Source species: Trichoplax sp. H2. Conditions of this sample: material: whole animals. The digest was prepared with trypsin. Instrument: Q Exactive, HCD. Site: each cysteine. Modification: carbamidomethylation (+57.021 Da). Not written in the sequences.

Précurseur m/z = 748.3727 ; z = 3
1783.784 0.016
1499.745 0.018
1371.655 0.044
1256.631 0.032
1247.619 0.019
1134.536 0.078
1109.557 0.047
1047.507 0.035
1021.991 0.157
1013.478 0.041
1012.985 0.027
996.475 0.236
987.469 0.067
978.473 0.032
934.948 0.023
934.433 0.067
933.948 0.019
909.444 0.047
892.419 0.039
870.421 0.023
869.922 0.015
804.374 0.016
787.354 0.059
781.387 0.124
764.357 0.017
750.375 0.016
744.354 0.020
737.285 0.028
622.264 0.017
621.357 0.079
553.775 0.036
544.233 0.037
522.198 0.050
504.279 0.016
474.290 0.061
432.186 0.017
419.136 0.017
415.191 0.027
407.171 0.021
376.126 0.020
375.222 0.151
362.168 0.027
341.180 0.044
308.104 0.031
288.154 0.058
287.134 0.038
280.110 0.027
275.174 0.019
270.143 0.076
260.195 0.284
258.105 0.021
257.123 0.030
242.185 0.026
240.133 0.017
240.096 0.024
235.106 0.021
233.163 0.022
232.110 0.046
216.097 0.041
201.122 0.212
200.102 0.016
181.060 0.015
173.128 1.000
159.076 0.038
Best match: SISAQQEKDFLSQCFVDLK 99%
Modified residues: only the fixed ones
Chemical formula: C98H155N25O33S
Theoretical neutral mass: 2242.0940 Da
Precursor mass error: +1.0 ppm
Share of listed intensity explained: 88%
Cleavages seen: 13 of 18
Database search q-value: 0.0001
From protein: ATP synthase subunit b (TRIADDRAFT_63741, B3RRP7)
Position in protein: 222-240
Precursor neutral mass: 2242.096 Da
Stretches of unproven order: S1-I2, A4-E7, L18-K19
Annotated peaks: 159.076 (int SA), 173.128 (a2), 200.102 (int AQ), 201.122 (b2), 216.097 (int SQ), 240.096 (int QE-H2O), 242.185 (y2-H2O), 257.123 (int QQ), 258.105 (int QE), 260.195 (y2), 270.143 (b3-H2O), 280.110 (int CF-CO), 287.134 (int SAQ), 288.154 (b3), 308.104 (int CF), 341.180 (b4-H2O), 362.168 (int FVD), 375.222 (y3), 376.126 (int SQC), 407.171 (int CFV), 415.191 (int SAQQ), 474.290 (y4), 504.279 (int KDFL), 522.198 (int CFVD), 621.357 (y5), 744.354 (b7), 750.375 (y12++), 764.357 (y6-NH3), 781.387 (y6), 869.922 (y14-H2O++), 870.421 (y14-NH3++), 892.419 (y7-NH3), 909.444 (y7), 933.948 (y15-H2O++), 934.948 (b16++), 978.473 (y16++), 987.469 (b9), 996.475 (y8), 1012.985 (y17-H2O++), 1013.478 (y17-NH3++), 1021.991 (y17++), 1109.557 (y9), 1134.536 (b10), 1247.619 (b11), 1256.631 (y10), 1371.655 (y11), 1499.745 (y12)